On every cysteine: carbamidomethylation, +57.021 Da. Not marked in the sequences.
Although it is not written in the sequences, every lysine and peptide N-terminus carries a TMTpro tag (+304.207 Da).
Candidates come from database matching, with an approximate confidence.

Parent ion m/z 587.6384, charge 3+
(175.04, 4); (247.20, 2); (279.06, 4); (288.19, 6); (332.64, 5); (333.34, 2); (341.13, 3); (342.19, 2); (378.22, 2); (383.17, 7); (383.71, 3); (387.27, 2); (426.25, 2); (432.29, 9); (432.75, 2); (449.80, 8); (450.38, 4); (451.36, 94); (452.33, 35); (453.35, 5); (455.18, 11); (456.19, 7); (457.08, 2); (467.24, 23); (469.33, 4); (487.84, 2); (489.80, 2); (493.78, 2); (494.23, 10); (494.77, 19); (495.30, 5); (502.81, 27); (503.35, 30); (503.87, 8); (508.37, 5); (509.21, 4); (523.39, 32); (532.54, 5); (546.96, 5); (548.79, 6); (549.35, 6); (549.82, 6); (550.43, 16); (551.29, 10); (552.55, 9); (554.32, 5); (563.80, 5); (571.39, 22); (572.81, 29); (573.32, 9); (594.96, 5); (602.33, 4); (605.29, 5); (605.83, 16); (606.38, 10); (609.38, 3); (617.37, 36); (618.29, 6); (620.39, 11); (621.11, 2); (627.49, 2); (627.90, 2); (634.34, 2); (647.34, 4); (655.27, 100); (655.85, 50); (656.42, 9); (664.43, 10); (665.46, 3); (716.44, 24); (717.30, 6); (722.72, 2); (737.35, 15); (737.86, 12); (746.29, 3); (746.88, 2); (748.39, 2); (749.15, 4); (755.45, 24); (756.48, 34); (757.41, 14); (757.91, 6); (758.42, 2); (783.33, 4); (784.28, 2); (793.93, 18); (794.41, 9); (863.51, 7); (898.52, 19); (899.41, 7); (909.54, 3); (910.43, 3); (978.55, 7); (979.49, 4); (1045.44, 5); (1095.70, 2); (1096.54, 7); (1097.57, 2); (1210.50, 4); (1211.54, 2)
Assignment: DVTYDFVDDVIR (confidence 90%)
Elemental formula: C73[13C]7H122N16[15N]2O26; Intensity explained: 29%; From protein: beta-N-acetylhexosaminidase (KY5_2925c, A0A291Q8Z3); Measured neutral mass: 1759.893 Da
What each peak is:
175.04: y1 +R
288.19: y2 +I
387.27: y3 +V
617.37: y5 +DD
716.44: y6 +V
863.51: y7 +F
432.29: y7++
978.55: y8 +D
489.80: y8++
571.39: y9++ +Y
620.39: b3 +DVT
783.33: b4 +Y
898.52: b5 +D
1045.44: b6 +F
523.39: b6++
572.81: b7++ +V
737.35: b10++ +DDV
793.93: b11++ +I
755.45: a4
618.29: y5 isotope
717.30: y6 isotope
784.28: b4 isotope
899.41: b5 isotope
979.49: y8 isotope

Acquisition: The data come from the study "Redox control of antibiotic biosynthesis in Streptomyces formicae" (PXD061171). Organism of origin: Streptomyces formicae. Recorded for this sample: material: whole-cell biomass; medium: SFM agar; time: 5 days growth. Digestion was done with trypsin. Precursors were fragmented using CID; instrument: Orbitrap Eclipse. Low-resolution MS/MS; allow 0.5 m/z on fragment masses.